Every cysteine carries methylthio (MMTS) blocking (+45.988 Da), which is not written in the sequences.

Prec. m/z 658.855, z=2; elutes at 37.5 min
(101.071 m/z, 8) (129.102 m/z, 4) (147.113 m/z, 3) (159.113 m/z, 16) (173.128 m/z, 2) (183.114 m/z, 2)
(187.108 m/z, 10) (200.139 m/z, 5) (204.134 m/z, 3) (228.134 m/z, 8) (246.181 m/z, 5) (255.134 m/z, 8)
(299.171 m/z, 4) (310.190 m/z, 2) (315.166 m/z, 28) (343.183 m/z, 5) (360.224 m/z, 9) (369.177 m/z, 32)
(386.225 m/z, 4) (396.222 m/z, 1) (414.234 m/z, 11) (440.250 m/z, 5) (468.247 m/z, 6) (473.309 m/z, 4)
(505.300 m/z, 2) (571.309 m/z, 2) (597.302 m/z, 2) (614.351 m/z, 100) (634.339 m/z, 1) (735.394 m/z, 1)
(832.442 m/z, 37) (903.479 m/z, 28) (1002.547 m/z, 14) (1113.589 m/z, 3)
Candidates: {"SVQVAPTETTVGK": "99%"}
Theoretical neutral mass: 1315.6983 Da; Observed mass: 1315.695 Da
What each peak is: 101.07 imm. Q, 129.10 y1-H2O, 147.11 y1, 159.11 a2, 187.11 b2, 200.14 VQ-CO internal, 204.13 y2, 228.13 VQ internal, 299.17 QVA internal, 315.17 b3, 396.22 b4-H2O, 414.23 b4, 468.25 b5-NH3, 505.30 y5, 634.34 y6, 735.39 y7, 832.44 y8, 903.48 y9, 1002.55 y10, 1113.59 b11

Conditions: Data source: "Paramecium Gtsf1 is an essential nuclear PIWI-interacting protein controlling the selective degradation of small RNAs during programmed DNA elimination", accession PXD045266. Sample origin: Paramecium triaurelia. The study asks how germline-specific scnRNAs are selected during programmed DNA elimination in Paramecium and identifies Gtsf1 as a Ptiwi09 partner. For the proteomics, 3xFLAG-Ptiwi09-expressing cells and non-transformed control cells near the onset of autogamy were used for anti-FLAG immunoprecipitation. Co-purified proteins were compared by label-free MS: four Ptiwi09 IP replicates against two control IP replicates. Sample conditions: strain: 51; material: whole cells; time: about 1.5 h before onset of autogamy; extract: anti-FLAG immunoprecipitation. The digestion used trypsin. Data acquired on LTQ Orbitrap Elite.